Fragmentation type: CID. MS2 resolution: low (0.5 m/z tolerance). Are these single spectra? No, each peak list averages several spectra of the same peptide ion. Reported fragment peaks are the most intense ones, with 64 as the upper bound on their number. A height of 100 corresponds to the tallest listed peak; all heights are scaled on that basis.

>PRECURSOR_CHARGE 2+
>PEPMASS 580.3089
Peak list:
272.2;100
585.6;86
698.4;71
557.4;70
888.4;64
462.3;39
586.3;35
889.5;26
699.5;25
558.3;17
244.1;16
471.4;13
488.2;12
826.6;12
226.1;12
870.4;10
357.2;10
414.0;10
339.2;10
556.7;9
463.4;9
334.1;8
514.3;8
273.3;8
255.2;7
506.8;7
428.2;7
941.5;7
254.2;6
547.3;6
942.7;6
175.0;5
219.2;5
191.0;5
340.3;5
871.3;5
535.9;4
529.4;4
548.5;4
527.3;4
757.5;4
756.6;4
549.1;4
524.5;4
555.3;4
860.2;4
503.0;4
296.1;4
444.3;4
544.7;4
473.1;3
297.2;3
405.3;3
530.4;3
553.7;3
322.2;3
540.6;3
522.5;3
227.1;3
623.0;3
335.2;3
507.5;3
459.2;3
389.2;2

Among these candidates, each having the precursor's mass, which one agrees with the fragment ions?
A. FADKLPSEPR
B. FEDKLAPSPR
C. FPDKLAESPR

The answer is A. Matched fragment ions of the b and y series: 15 for A, 6 for B and 6 for C.

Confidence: 99%
Fragment matches: y1+ (175.0); a2+ (191.0); b2+ (219.2); y2-H2O+ (254.2); y2-NH3+ (255.2); y2+ (272.2); b3+ (334.1); y7++ (414.0); b4-H2O+ (444.3); b4+ (462.3); b4+ isotope (463.4); y8++ (471.4); y4+ (488.2); b5-H2O+ (557.4); y5+ (585.6); y6+ (698.4); y6+ isotope (699.5); y7+ (826.6); b8-H2O+ (870.4); b8+ (888.4); b8+ isotope (889.5); y8+ (941.5)